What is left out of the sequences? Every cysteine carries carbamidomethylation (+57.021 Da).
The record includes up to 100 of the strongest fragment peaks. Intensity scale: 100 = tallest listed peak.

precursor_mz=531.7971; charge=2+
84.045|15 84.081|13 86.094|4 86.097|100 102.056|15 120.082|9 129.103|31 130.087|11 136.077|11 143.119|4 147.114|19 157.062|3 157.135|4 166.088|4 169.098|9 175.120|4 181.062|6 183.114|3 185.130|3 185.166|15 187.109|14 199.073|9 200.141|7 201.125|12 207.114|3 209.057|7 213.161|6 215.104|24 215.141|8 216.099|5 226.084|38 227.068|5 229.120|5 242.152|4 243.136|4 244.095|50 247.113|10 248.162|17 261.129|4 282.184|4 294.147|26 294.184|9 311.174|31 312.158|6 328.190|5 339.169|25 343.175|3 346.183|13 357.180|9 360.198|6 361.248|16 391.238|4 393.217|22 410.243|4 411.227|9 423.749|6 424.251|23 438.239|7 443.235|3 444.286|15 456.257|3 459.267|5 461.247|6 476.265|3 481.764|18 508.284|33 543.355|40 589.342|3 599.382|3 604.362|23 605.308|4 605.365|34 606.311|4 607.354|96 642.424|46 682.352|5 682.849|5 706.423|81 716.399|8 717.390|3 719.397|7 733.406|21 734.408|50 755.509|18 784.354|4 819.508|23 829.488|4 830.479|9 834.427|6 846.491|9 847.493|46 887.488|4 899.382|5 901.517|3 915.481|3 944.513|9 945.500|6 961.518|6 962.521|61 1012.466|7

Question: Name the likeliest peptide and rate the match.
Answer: ENIVVM[Oxidation]LTK
Chance of being right: 99%

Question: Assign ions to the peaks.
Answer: 147.11 is y(1) | 248.16 is y(2) | 361.25 is y(3) | 508.28 is y(4) | 607.35 is y(5) | 706.42 is y(6) | 819.51 is y(7) | 244.10 is b(2) | 357.18 is b(3) | 129.10 is y(1)-H2O | 130.09 is y(1)-NH3 | 444.29 is y(4)-CH4SO | 543.36 is y(5)-CH4SO | 589.34 is y(5)-H2O | 642.42 is y(6)-CH4SO | 755.51 is y(7)-CH4SO | 226.08 is b(2)-H2O | 227.07 is b(2)-NH3 | 339.17 is b(3)-H2O | 438.24 is b(4)-H2O | 102.06 is a(1) | 216.10 is a(2) | 346.18 is int(VVM[Oxidation]) | 360.20 is int(VM[Oxidation]L) | 459.27 is int(IVVM[Oxidation]) | 461.25 is int(VM[Oxidation]LT) | 84.05 is Imm-E-H2O | 84.08 is Imm-K-NH3 | 86.10 is Imm-L/I

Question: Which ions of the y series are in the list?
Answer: y1, y2, y3, y4, y5, y6 and y7.